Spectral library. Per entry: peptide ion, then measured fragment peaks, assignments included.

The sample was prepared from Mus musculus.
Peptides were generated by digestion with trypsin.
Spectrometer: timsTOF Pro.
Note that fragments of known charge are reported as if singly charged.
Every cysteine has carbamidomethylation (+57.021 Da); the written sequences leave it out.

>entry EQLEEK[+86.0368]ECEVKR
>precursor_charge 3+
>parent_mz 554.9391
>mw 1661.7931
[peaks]
223.968|0.015
224.072|0.014
240.097|0.022 b(2)-H2O+
258.105|0.019 b(2)+
259.093|0.025 int EE
308.166|0.047
309.142|0.023
325.184|0.024
341.219|0.020
353.186|0.082 b(3)-H2O+
363.195|0.020
402.286|0.025 y(3)+
425.539|0.024
463.236|0.071
465.202|0.012
472.239|0.022
482.226|0.120 b(4)-H2O+
496.520|0.044
515.228|0.036
521.561|0.039
537.254|0.052
550.226|0.060
550.596|0.077
556.703|0.038
573.287|0.069 y(8)-H2O++
577.062|0.051
627.598|0.031
628.806|0.067
631.296|0.029
638.728|0.035
649.315|0.021
650.332|0.023
654.266|0.042
654.959|0.040
691.358|0.022 y(5)+
708.299|0.011
708.859|0.033
709.964|0.012
716.353|0.020
772.867|0.035
784.371|0.020
802.387|0.019 y(6)-H2O+
820.400|0.054 y(6)+
830.382|0.019
853.387|0.019
1034.528|0.132 y(7)+
1096.751|0.016
1163.577|0.434 y(8)+
1274.609|0.221 y(9)-H2O+
1292.615|0.698 y(9)+
1369.670|0.048
1387.683|0.046 y(10)-H2O+
1405.698|1.000 y(10)+
1516.722|0.042 y(11)-NH3+
1627.781|0.319
1644.789|0.735
1661.424|0.012
1662.800|0.489 precursor+
1666.831|0.095
1946.336|0.012
Probability correct: 90%

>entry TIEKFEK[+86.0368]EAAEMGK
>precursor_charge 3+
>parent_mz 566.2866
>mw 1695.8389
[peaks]
345.120|0.012
464.222|0.016 y(4)+
481.237|0.012
481.768|0.015 b(7)++
482.260|0.022
495.755|0.010
511.970|0.012
535.255|0.088 y(5)+
538.069|0.011
567.960|0.022
579.811|0.010
601.335|0.012 b(5)-H2O+
604.327|0.014
606.291|0.086 y(6)+
620.291|0.012 int FEK[+86.0368]E
623.300|0.012
650.821|0.011
668.330|0.012 y(11)-H2O++
717.332|0.013 y(7)-H2O+
717.868|0.013
723.410|0.010
735.338|0.035 y(7)+
735.384|0.011
736.327|0.025
744.389|0.043
748.387|0.058 b(6)+
765.412|0.022
767.399|0.011
794.888|0.014
800.944|0.023
835.449|0.011
877.432|0.019
949.474|0.019 y(8)+
1091.568|0.089 b(8)+
1162.595|0.044 b(9)+
1354.682|0.022
1446.720|0.030
1464.711|0.105 y(12)-H2O+
1482.714|1.000 y(12)+
1534.748|0.052
1595.780|0.012
1595.808|0.078 y(13)+
1678.835|0.109
1696.849|0.979 precursor+
2030.019|0.046
Probability correct: 90%